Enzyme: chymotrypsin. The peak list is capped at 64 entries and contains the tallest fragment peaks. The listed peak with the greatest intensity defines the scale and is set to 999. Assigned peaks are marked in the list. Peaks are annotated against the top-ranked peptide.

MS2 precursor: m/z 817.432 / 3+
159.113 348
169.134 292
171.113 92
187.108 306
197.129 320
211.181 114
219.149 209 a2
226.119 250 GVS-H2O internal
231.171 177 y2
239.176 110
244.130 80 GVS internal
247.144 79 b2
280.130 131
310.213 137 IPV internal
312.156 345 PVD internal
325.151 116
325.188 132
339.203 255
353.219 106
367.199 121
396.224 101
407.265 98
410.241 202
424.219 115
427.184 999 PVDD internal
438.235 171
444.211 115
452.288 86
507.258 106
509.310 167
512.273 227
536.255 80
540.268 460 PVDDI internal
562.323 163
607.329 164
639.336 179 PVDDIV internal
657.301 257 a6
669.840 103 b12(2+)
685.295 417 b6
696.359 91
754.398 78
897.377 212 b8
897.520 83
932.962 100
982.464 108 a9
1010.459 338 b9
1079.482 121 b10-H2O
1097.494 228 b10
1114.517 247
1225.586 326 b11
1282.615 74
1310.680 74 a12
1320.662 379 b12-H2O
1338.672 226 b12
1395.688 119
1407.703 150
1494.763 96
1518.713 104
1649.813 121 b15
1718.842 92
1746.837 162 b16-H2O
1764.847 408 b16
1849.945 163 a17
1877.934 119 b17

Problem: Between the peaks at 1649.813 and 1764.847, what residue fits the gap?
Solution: The peaks are 115.034 apart, matching aspartate (D) with residue mass 115.027.

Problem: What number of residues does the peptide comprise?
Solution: A total of 23 residues.

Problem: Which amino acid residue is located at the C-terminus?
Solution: That is leucine or isoleucine (L/I).

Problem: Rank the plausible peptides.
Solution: VFDADHPDISKIPVDDIVGVSVL (99%)

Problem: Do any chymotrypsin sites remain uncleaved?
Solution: It contains 1, located after F2.